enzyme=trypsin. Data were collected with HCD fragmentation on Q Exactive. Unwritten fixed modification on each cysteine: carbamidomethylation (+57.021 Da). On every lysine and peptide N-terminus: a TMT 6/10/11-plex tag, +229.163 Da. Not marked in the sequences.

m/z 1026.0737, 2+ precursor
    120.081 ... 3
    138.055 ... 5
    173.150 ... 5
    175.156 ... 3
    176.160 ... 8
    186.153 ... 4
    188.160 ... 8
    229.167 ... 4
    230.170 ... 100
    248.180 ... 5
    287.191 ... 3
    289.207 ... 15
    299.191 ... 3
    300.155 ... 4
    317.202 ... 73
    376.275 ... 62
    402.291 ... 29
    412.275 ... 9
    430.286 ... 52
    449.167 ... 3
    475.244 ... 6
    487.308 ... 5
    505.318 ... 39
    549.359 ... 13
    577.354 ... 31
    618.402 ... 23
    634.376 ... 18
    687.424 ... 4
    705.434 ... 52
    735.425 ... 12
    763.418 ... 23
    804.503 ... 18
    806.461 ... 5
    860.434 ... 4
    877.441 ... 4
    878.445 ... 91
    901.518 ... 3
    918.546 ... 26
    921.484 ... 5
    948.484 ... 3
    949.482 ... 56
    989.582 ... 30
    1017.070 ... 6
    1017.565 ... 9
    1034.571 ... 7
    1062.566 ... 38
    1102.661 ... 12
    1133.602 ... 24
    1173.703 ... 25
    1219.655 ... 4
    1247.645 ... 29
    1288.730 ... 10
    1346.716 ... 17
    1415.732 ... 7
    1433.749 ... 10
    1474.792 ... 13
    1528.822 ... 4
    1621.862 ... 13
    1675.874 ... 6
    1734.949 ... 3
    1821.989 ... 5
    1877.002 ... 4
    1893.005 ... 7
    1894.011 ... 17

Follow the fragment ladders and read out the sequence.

The precursor m/z of 1026.0737 at charge 2+ translates to a neutral mass of 2050.133 Da.

y ladder, read from the C-terminal end, beginning with water plus a proton (19.018):
y1 376.275: +357.257 = K(+229.16)
y2 505.318: +129.043 = E
y3 618.402: +113.084 = L/I
y4 705.434: +87.032 = S
y5 804.503: +99.069 = V
y6 918.546: +114.043 = N
y7 989.582: +71.036 = A
y8 1102.661: +113.079 = L/I
y9 1173.703: +71.042 = A
y10 1288.730: +115.027 = D
y? 1474.792: +186.062 = perhaps W, or A + D, or E + G (order unknown)
y? 1621.862: +147.070 = F
y? 1734.949: +113.087 = L/I
Last y ion to whole peptide (MH+): 316.19 = S with the terminal +229.16

b series | from N-terminus | start H+ (1.007):
b1 317.202: +316.195 = S with the terminal +229.16
b2 430.286: +113.084 = L/I
b3 577.354: +147.068 = F
b4 634.376: +57.022 = G
b5 763.418: +129.042 = E
b6 878.445: +115.027 = D
b7 949.482: +71.037 = A
b8 1062.566: +113.084 = L/I
b9 1133.602: +71.036 = A
b10 1247.645: +114.043 = N
b11 1346.716: +99.071 = V
b12 1433.749: +87.033 = S
b14 1675.874: +242.125 = perhaps E + L/I (order unknown)
What is left from the last b ion to MH+ less water: 357.26 = K(+229.16)

It matches SIFGEDALANVSIEK, which is 2050.135 Da by calculation. Telling L from I takes more than these masses.

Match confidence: high, 99%
Matched peaks: y1 at 376.275; y2 at 505.318; y3 at 618.402; y4 at 705.434; y5 at 804.503; y6 at 918.546; y7 at 989.582; y8 at 1102.661; y9 at 1173.703; y10 at 1288.730; y12 at 1474.792; y13 at 1621.862; y14 at 1734.949; b1 at 317.202; b2 at 430.286; b3 at 577.354; b4 at 634.376; b5 at 763.418; b6 at 878.445; b7 at 949.482; b8 at 1062.566; b9 at 1133.602; b10 at 1247.645; b11 at 1346.716; b12 at 1433.749; b14 at 1675.874; y2-H2O at 487.308; y4-H2O at 687.424; y6-NH3 at 901.518; b2-H2O at 412.275; b6-H2O at 860.434; b12-H2O at 1415.732; b13-H2O at 1528.822; a1 at 289.207; a2 at 402.291; a3 at 549.359; a5 at 735.425; a7 at 921.484; a8 at 1034.571; a10 at 1219.655; prec-H2O++ at 1017.070; prec-NH3++ at 1017.565; int DAL at 300.155; int FGED at 449.167; imm. F at 120.081; cleaved tag at 230.170